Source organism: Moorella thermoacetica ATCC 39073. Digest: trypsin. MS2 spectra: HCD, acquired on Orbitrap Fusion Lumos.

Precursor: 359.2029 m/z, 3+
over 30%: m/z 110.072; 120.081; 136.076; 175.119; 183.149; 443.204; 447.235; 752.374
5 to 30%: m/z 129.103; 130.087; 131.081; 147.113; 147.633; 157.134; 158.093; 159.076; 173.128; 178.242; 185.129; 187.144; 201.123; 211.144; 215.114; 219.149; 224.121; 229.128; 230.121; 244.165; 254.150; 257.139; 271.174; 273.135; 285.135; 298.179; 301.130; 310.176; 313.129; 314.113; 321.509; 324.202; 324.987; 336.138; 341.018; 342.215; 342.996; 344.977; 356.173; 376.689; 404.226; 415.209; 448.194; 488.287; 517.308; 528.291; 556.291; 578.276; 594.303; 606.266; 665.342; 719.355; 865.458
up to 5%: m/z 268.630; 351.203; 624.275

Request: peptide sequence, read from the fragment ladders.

The precursor's neutral mass is 1074.587 Da, given m/z 359.2029 and charge 3+.

y ladder, read from the C-terminal end, beginning with water plus a proton (19.018):
y1 147.113: +128.095 = K
y2 310.176: +163.063 = Y
y3 447.235: +137.059 = H
y4 594.303: +147.068 = F
y5 665.342: +71.039 = A
y6 752.374: +87.032 = S
y7 865.458: +113.084 = L/I
Mass difference, last y ion to MH+: 210.14 = a gap that could be L/I + P

Putting the steps together: [210.14]LSAFHYK. This is not a full sequence. Leu and Ile weigh the same, so both are written L.

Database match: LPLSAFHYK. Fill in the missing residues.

210.14: LP, 210.137 by calculation
The whole peptide comes to 1074.586 Da, against 1074.587 measured.

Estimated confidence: 99%
Identified fragments: {"immonium H": 110.072, "immonium F": 120.081, "y1-H2O": 129.103, "y1-NH3": 130.087, "int(SA-CO)": 131.081, "immonium Y": 136.076, "y1": 147.113, "int(SA)": 159.076, "int(LS-CO)": 173.128, "a2": 183.149, "int(LS)": 201.123, "b2": 211.144, "y3++": 224.121, "int(FH-CO)": 257.139, "int(HY-CO)": 273.135, "int(FH)": 285.135, "int(HY)": 301.130, "y2": 310.176, "y8+++": 321.509, "int(AFH)": 356.173, "y6++": 376.689, "int(SAFH)": 443.204, "y3": 447.235, "y4": 594.303, "y5": 665.342, "y6": 752.374, "y7": 865.458}